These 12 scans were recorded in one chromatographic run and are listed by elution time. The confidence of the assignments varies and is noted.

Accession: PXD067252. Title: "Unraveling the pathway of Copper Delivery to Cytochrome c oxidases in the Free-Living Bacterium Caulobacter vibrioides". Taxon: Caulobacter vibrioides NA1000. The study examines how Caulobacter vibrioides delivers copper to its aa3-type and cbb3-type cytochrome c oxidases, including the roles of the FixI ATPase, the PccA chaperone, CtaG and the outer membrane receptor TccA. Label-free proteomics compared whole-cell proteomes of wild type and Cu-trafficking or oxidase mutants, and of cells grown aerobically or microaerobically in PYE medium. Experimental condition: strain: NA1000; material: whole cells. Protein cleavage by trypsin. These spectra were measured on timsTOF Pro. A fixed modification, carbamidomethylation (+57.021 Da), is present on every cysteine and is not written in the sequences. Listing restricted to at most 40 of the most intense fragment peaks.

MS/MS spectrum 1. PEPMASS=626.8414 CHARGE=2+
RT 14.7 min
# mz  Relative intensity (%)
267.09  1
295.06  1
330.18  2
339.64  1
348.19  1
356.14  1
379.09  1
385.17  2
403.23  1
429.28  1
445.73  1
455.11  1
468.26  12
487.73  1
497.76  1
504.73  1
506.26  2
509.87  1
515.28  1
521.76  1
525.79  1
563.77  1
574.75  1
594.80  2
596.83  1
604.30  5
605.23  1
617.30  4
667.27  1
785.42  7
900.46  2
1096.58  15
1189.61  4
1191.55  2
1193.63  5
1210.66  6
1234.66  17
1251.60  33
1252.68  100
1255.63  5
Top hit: RPVDPERVER
Estimated probability: 0.90
Mass error: -0.1 ppm
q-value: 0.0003
Protein match: Transcriptional repressor NrdR (nrdR, B8H533)
Precursor neutral mass: 1251.668 Da
Order not shown by the fragments: P2-V3, P5-R7, V8-R10
Marked peaks: 403.23 y3; 785.42 y6; 900.46 y7; 1096.58 y9; 468.26 b4; 1252.68 precursor

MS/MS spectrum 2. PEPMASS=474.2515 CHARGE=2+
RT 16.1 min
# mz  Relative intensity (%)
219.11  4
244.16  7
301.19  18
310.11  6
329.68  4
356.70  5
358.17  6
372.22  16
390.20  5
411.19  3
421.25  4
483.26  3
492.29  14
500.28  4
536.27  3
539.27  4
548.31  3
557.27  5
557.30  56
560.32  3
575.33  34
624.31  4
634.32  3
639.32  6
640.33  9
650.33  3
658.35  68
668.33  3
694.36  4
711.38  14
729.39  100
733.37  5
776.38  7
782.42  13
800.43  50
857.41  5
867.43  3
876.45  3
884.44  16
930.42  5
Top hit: FAATGQAGPK
Estimated probability: 0.99
Mass error: +1.3 ppm
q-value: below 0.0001
Protein match: ExbD-family protein (CCNA_00324, A0A0H3C4A4)
Precursor neutral mass: 946.488 Da
Order not shown by the fragments: P9-K10
Marked peaks: 244.16 y2; 301.19 y3; 372.22 y4; 500.28 y5; 557.30 y6; 658.35 y7; 329.68 y7++; 729.39 y8; 800.43 y9; 219.11 b2; 483.26 y5-NH3; 711.38 y8-H2O; 782.42 y9-H2O

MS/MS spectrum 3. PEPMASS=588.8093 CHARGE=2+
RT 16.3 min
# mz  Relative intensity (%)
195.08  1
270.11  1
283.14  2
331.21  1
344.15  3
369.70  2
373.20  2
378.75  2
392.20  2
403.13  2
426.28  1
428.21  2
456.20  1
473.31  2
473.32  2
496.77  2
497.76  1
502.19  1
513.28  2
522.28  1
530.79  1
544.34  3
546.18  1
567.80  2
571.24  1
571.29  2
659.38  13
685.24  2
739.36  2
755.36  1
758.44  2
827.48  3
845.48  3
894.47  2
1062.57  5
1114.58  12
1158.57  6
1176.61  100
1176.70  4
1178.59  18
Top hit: NPAYAETVRR
Estimated probability: 0.90
Mass error: -0.6 ppm
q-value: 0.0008
Protein match: Glutathione hydrolase proenzyme (CCNA_00565, A0A0H3C5S0)
Precursor neutral mass: 1175.604 Da
Order not shown by the fragments: P2-A3, Y4-V8
Marked peaks: 331.21 y2; 894.47 y7; 1062.57 y9; 283.14 b3; 195.08 b2-NH3; 1176.61 precursor

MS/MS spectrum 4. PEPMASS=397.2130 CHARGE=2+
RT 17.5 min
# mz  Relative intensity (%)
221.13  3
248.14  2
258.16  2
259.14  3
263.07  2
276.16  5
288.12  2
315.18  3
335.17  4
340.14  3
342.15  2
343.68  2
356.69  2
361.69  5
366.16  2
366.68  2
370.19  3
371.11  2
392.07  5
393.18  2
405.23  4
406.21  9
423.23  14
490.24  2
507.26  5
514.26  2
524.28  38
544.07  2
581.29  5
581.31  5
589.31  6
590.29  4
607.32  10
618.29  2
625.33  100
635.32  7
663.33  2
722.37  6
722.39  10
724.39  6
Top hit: APTTFTR
Estimated probability: 0.99
Mass error: -2.0 ppm
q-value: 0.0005
Protein match: Membrane lipoprotein (CCNA_02406, A0A0H3CAD4)
Precursor neutral mass: 792.411 Da
Order not shown by the fragments: T6-R7
Marked peaks: 276.16 y2; 423.23 y3; 524.28 y4; 625.33 y5; 361.69 y6++; 258.16 y2-H2O; 259.14 y2-NH3; 405.23 y3-H2O; 406.21 y3-NH3; 507.26 y4-NH3; 607.32 y5-H2O

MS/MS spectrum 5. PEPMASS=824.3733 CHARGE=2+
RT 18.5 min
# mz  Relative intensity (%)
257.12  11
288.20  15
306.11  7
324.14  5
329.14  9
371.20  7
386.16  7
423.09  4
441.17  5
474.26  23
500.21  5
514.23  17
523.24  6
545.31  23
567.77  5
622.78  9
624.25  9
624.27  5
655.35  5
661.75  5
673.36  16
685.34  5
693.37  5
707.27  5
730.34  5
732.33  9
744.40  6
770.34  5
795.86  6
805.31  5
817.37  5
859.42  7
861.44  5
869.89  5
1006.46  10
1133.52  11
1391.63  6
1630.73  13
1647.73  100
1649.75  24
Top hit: GQAEQQM[Oxidation]DAQAADLR
Estimated probability: 0.99
Mass error: +0.1 ppm
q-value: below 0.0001
Protein match: DUF2125 domain-containing protein (CCNA_02304, A0A0H3CBR5)
Precursor neutral mass: 1646.732 Da
Order not shown by the fragments: Q2-A3, A12-D13, L14-R15
Marked peaks: 288.20 y2; 474.26 y4; 545.31 y5; 673.36 y6; 744.40 y7; 859.42 y8; 1006.46 y9; 567.77 y10++; 1391.63 y12; 795.86 y14++; 386.16 b4; 514.23 b5; 655.35 y6-H2O; 622.78 y11-H2O++; 624.27 b6-H2O; 1647.73 precursor

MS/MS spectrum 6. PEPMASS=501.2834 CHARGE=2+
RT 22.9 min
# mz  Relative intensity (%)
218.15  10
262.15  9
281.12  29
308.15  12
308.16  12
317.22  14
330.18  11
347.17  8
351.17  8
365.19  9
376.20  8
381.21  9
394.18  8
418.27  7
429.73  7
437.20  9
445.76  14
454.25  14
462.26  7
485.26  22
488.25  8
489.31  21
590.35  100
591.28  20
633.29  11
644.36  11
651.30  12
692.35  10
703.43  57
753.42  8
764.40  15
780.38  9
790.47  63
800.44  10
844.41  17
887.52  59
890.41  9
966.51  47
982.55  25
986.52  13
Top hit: NPSLTATVAK
Estimated probability: 0.99
Mass error: -3.1 ppm
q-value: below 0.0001
Protein match: Uncharacterized protein (CCNA_03673, A0A0H3CFL5)
Precursor neutral mass: 1000.552 Da
Order not shown by the fragments: A9-K10
Marked peaks: 218.15 y2; 317.22 y3; 418.27 y4; 489.31 y5; 590.35 y6; 703.43 y7; 790.47 y8; 887.52 y9; 281.12 b3-H2O

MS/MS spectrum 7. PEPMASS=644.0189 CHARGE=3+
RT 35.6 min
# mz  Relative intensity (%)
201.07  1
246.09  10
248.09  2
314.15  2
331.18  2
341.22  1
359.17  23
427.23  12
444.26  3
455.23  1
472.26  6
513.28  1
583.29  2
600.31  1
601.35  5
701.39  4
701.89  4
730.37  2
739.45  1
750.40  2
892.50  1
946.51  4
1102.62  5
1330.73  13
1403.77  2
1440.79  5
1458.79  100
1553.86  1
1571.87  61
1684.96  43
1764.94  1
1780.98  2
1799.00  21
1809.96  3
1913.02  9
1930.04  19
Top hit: MNLLGAEVRPVSSGTGTLK
Estimated probability: 0.99
Mass error: -0.2 ppm
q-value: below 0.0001
Protein match: Tryptophan synthase beta chain (trpB, P12290)
Precursor neutral mass: 1929.035 Da
Order not shown by the fragments: P10-V11, S12-K19
Marked peaks: 750.40 y8; 946.51 y10; 1102.62 y11; 601.35 y12++; 1330.73 y13; 701.39 y14++; 1458.79 y15; 1571.87 y16; 1684.96 y17; 1799.00 y18; 246.09 b2; 359.17 b3; 472.26 b4; 600.31 b6; 1440.79 y15-H2O; 1553.86 y16-H2O; 1780.98 y18-H2O; 455.23 b4-NH3; 583.29 b6-NH3; 331.18 a3; 444.26 a4; 1930.04 precursor; 341.22 int(NLL); 701.89 y14++ isotope

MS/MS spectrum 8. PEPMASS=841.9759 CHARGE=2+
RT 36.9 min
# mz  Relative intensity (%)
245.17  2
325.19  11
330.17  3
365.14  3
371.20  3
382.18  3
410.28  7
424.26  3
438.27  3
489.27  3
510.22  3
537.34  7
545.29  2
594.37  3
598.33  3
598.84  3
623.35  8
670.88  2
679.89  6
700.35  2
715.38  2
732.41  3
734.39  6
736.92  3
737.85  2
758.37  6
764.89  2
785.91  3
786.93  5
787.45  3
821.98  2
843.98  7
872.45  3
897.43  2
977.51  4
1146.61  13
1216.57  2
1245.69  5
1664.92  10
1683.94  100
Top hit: LPNIVGIKDATGDLTR
Estimated probability: 0.90
Mass error: +0.6 ppm
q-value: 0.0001
Protein match: 4-hydroxy-tetrahydrodipicolinate synthase (dapA, Q9A900)
Precursor neutral mass: 1681.937 Da
Order not shown by the fragments: L1-P2, I7-R16
Marked peaks: 1146.61 y11; 1245.69 y12; 623.35 y12++; 679.89 y13++; 736.92 y14++; 325.19 b3; 438.27 b4; 537.34 b5; 594.37 b6; 715.38 y7-H2O; 670.88 y13-H2O++; 410.28 a4; 330.17 int(DLT)

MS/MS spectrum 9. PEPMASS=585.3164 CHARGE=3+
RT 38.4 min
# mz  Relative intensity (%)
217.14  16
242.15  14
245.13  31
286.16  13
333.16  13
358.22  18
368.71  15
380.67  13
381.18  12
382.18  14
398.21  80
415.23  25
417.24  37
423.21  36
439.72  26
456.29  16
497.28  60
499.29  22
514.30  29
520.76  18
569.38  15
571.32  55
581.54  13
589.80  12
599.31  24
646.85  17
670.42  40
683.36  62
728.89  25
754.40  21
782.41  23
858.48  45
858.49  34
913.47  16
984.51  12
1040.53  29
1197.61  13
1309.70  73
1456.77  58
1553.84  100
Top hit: LSPFIGVGAGTAWVHNK
Estimated probability: 0.99
Mass error: -2.1 ppm
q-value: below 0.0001
Protein match: Peptidoglycan-associated outer membrane lipoprotein (CCNA_00784, A0A0H3C7T2)
Precursor neutral mass: 1752.927 Da
Order not shown by the fragments: L1-S2, I5-V7, G8-T11, H15-K17
Marked peaks: 398.21 y3; 497.28 y4; 683.36 y5; 754.40 y6; 1040.53 y10; 520.76 y10++; 1309.70 y13; 1456.77 y14; 728.89 y14++; 1553.84 y15; 589.80 y12-H2O++; 646.85 y13-NH3++; 245.13 int(PF); 415.23 int(PFIG); 514.30 int(PFIGV); 571.32 int(PFIGVG)

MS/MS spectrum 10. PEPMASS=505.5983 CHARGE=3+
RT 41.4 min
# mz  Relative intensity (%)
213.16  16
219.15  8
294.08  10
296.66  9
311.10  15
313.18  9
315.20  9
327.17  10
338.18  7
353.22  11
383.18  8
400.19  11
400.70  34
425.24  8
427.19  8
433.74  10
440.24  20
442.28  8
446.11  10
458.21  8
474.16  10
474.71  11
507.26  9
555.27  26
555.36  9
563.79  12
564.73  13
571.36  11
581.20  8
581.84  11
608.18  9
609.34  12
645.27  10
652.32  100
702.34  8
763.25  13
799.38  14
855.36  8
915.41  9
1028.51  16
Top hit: AGLFVLDFPDGHAR
Estimated probability: 0.90
Mass error: +3.5 ppm
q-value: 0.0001
Protein match: Trypsin-like peptidase domain family protein (CCNA_03886, A0A0H3IFL3)
Precursor neutral mass: 1513.773 Da
Order not shown by the fragments: A1-F4, V5-D7, G11-R14
Marked peaks: 440.24 y4; 555.27 y5; 652.32 y6; 799.38 y7; 563.79 y10++

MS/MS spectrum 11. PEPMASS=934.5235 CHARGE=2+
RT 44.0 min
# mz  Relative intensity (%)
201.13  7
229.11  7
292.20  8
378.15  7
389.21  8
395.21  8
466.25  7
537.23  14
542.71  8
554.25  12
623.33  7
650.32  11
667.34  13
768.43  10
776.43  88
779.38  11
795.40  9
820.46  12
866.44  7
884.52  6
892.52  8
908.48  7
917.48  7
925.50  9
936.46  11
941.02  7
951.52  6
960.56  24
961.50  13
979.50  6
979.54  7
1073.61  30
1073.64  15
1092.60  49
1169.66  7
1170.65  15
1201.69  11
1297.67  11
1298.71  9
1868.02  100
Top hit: IDGGPNLQLAIPNVTFAK
Estimated probability: 0.90
Mass error: +6.5 ppm
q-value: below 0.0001
Precursor neutral mass: 1867.032 Da
Order not shown by the fragments: I1-D2, G3-N6, P12-K18
Marked peaks: 776.43 y7; 960.56 y9; 1073.64 y10; 1201.69 y11; 820.46 y16++; 229.11 b2; 554.25 b6; 667.34 b7; 795.40 b8; 908.48 b9; 979.50 b10; 1092.60 b11; 537.23 b6-NH3; 650.32 b7-NH3; 961.50 b10-H2O; 201.13 a2; 951.52 a10; 925.50 precursor-H2O++; 1868.02 precursor

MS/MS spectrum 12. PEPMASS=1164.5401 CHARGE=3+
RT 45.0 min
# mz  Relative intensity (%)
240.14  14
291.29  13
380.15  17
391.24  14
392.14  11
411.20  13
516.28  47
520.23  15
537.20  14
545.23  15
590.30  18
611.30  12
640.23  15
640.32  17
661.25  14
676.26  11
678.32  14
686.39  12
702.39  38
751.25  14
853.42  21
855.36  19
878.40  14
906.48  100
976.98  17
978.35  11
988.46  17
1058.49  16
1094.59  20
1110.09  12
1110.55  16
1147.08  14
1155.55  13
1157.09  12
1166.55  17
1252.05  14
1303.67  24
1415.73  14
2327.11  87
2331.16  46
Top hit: ISGSALVGGETAEMPGMYADGEYDLAGFSVGAVNR
Estimated probability: 0.60
Precursor neutral mass: 3490.598 Da
Marked peaks: 516.28 y5; 702.39 y7; 906.48 y9; 1252.05 y24-NH3++; 240.14 b3-H2O